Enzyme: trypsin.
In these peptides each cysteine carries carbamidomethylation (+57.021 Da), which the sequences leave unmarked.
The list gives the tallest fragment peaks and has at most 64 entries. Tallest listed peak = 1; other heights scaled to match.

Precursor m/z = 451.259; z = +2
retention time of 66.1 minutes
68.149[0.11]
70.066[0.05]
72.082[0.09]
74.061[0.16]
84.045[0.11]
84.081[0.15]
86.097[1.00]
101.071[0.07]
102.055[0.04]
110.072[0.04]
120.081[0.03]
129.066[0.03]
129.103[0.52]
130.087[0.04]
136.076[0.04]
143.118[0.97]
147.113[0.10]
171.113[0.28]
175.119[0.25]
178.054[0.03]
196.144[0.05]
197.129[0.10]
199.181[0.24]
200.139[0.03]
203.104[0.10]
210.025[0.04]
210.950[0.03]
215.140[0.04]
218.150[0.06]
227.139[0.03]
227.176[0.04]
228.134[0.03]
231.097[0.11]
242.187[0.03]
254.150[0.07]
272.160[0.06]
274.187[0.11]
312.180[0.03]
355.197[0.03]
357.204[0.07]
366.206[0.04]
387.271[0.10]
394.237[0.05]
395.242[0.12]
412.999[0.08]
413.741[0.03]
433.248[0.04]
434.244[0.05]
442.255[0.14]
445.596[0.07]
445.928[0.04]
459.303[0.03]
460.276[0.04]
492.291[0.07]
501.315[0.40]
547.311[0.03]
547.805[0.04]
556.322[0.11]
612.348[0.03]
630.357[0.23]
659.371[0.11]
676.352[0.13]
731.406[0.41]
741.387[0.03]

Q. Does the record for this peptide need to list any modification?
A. None.

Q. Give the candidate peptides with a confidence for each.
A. GLTENIVR 0.99

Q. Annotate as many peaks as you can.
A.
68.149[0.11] [n/a]
70.066[0.05] [n/a]
72.082[0.09] [imm V]
74.061[0.16] [imm T]
84.045[0.11] [imm E-H2O]
84.081[0.15] [n/a]
86.097[1.00] [imm L/I]
101.071[0.07] [n/a]
102.055[0.04] [imm E]
110.072[0.04] [n/a]
120.081[0.03] [n/a]
129.066[0.03] [n/a]
129.103[0.52] [n/a]
130.087[0.04] [n/a]
136.076[0.04] [n/a]
143.118[0.97] [a2]
147.113[0.10] [n/a]
171.113[0.28] [b2]
175.119[0.25] [y1]
178.054[0.03] [n/a]
196.144[0.05] [n/a]
197.129[0.10] [internal LT-H2O]
199.181[0.24] [n/a]
200.139[0.03] [internal NI-CO]
203.104[0.10] [internal TE-CO]
210.025[0.04] [n/a]
210.950[0.03] [n/a]
215.140[0.04] [internal LT]
218.150[0.06] [n/a]
227.139[0.03] [n/a]
227.176[0.04] [n/a]
228.134[0.03] [internal NI]
231.097[0.11] [internal TE]
242.187[0.03] [n/a]
254.150[0.07] [b3-H2O]
272.160[0.06] [b3]
274.187[0.11] [y2]
312.180[0.03] [n/a]
355.197[0.03] [n/a]
357.204[0.07] [y6-H2O^2]
366.206[0.04] [y6^2]
387.271[0.10] [y3]
394.237[0.05] [n/a]
395.242[0.12] [n/a]
412.999[0.08] [n/a]
413.741[0.03] [y7-H2O^2]
433.248[0.04] [n/a]
434.244[0.05] [n/a]
442.255[0.14] [precursor-H2O^2]
445.596[0.07] [n/a]
445.928[0.04] [n/a]
459.303[0.03] [n/a]
460.276[0.04] [n/a]
492.291[0.07] [n/a]
501.315[0.40] [y4]
547.311[0.03] [n/a]
547.805[0.04] [n/a]
556.322[0.11] [n/a]
612.348[0.03] [y5-H2O]
630.357[0.23] [y5]
659.371[0.11] [n/a]
676.352[0.13] [n/a]
731.406[0.41] [y6]
741.387[0.03] [n/a]